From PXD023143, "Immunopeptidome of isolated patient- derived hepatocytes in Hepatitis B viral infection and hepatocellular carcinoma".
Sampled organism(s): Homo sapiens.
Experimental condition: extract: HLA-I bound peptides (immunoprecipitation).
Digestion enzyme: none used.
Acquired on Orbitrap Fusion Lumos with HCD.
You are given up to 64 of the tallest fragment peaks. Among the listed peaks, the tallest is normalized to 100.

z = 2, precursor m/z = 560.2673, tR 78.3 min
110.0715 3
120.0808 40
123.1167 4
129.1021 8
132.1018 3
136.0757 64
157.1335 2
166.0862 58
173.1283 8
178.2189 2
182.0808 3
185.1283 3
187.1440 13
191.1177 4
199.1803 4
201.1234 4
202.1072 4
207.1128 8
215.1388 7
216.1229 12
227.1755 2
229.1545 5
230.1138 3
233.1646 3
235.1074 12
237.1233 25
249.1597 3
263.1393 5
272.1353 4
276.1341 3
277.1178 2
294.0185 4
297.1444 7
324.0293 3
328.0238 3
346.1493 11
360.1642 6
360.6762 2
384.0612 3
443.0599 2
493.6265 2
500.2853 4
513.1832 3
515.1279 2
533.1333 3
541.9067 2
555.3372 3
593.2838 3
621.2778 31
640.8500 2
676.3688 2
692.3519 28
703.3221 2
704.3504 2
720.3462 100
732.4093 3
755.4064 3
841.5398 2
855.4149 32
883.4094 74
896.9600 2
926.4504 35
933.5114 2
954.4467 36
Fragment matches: 166.0862 (y1); 237.1233 (y2); 272.1353 (b2); 621.2778 (b4); 720.3462 (b5); 360.6762 (b5++); 883.4094 (b6); 954.4467 (b7); 703.3221 (b5-NH3); 593.2838 (a4); 692.3519 (a5); 855.4149 (a6); 926.4504 (a7); 207.1128 (internal-YA-CO); 235.1074 (internal-YA); 263.1393 (internal-YV); 120.0808 (imm F); 136.0757 (imm Y)
Best hit: RDWYVYAF
Confidence: confident
Elemental formula: C56H70N12O13 | Calculated mass: 1118.5185 Da | Precursor error: +1.4 ppm | Bonds covered: 5 of 7 | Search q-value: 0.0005 | Source protein: Nuclear cap-binding protein subunit 1 (NCBP1, Q09161) | Location: 166-173